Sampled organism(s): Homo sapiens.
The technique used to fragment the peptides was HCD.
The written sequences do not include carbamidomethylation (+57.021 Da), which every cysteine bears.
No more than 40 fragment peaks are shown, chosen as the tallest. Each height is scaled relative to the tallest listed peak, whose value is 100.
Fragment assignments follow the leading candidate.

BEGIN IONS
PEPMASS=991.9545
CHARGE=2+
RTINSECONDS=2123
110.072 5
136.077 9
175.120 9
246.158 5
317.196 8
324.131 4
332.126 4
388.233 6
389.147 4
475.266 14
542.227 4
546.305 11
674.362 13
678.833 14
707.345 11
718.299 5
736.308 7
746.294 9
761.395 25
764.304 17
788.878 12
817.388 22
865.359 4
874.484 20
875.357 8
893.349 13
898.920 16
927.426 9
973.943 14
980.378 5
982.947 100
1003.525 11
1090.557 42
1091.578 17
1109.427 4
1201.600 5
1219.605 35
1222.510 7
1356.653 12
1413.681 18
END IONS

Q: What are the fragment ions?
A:
immonium H	110.072
immonium Y	136.077
y1	175.120
y2	246.158
y3	317.196
internal GHE	324.131
b3-H2O	332.126
y4	388.233
b4-H2O	389.147
y5	475.266
y6	546.305
y7	674.362
y13++	678.833
y14++	707.345
a7	736.308
b7-H2O	746.294
y8	761.395
b7	764.304
y15++	788.878
y16++	817.388
a8	865.359
y9	874.484
b8	893.349
y17++	898.920
y18++	927.426
b9	980.378
p-H2O++	982.947
y10	1003.525
y11	1090.557
b10	1109.427
y12-H2O	1201.600
y12	1219.605
b11	1222.510
y13	1356.653
y14	1413.681

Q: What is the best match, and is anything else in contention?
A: EGYGYGHESELSQASAAAR
Chance of being right: 99%